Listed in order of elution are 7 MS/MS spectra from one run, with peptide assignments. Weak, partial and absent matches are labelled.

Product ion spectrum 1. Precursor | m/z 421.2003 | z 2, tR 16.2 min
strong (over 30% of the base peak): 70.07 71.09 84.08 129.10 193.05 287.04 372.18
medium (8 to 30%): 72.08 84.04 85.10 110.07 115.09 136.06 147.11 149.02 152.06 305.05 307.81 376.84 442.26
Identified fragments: no ion series assigned
Suggested sequence: unknown

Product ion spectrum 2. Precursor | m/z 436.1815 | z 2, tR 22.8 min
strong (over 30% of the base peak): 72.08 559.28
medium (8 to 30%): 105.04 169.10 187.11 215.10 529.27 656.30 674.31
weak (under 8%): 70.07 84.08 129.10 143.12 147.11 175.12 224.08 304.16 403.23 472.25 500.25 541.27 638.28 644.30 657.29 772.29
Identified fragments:
175.12: y1
304.16: y2
403.23: y3
772.29: y6
215.10: b2
472.25: y4-H3PO4
559.28: y5-H3PO4
674.31: y6-H3PO4
187.11: a2
72.08: immonium V
Suggested sequence: VDSS[Phospho]VER, fairly confident
Mods: phosphorylation on S4; Chemical formula: C31H55N10O17P; Calculated monoisotopic mass: 870.3484 Da

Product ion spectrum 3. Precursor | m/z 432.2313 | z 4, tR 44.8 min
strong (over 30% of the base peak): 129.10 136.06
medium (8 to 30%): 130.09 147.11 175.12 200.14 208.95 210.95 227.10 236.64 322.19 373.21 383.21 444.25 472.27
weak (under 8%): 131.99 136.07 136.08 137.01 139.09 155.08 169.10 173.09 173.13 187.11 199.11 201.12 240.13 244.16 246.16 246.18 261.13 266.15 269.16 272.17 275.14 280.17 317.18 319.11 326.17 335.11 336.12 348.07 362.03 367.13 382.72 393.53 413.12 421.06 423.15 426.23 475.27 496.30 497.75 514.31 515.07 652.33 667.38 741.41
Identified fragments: no ion series assigned
Suggested sequence: none found

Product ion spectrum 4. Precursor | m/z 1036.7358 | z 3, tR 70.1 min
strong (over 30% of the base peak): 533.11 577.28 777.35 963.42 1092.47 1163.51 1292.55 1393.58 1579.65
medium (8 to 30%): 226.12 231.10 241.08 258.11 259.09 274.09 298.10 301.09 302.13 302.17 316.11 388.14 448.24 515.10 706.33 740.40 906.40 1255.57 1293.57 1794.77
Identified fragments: no ion series assigned
Suggested sequence: unidentified

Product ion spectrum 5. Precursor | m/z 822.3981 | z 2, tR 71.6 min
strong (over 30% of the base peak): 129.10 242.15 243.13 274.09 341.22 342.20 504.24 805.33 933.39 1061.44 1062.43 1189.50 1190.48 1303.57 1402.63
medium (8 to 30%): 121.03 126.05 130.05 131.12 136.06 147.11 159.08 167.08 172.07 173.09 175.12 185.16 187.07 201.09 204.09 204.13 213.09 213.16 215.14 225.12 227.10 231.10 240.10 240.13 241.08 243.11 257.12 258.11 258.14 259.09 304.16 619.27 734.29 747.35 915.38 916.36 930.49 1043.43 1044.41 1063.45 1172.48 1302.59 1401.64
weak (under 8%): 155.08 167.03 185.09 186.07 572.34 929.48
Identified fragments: no ion series assigned
Suggested sequence: no peptide assigned

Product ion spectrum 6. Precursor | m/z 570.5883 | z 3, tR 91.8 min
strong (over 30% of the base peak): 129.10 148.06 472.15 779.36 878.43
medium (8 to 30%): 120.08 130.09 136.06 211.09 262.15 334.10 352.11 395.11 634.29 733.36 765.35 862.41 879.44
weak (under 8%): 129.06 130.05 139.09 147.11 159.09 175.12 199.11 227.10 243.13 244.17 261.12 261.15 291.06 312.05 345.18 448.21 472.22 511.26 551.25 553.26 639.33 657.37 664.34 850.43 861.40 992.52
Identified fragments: no ion series assigned
Suggested sequence: none found

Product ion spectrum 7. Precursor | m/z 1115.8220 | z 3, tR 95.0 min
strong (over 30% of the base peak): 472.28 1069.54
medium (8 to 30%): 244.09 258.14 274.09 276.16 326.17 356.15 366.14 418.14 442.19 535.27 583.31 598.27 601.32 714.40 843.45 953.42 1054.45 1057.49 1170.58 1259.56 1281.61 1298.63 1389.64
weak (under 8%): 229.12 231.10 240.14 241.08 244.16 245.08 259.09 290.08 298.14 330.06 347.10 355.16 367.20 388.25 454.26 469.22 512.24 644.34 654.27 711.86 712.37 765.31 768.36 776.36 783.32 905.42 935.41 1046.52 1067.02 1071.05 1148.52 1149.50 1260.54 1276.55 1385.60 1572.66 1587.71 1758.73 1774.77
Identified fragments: no ion series assigned
Suggested sequence: no reliable match
Some peaks fit a peptide that may have been co-isolated: GPAESPDEGITTTEGEGEC[Carbamidomethyl]EQTPEELEPVEK (3+), giving y2 276.16, b4 355.16, b5 442.19, y4 472.28, y5 601.32, b7 654.27, y6 714.40, b8 783.32, y7 843.45, b10 953.42, y9 1069.54, y10 1170.58, b14 1385.60, y13 1587.71

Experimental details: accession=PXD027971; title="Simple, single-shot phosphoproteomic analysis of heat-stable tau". Species in the dataset: Macaca mulatta and Rattus norvegicus. Sample conditions: material: dorsolateral prefrontal cortex; time: 19.5 years of age; age group: aged, low tau phosphorylation; extract: heat-stable fraction, TiO2 phosphopeptide enrichment. The digesting enzyme was trypsin. The instrument was Q Exactive.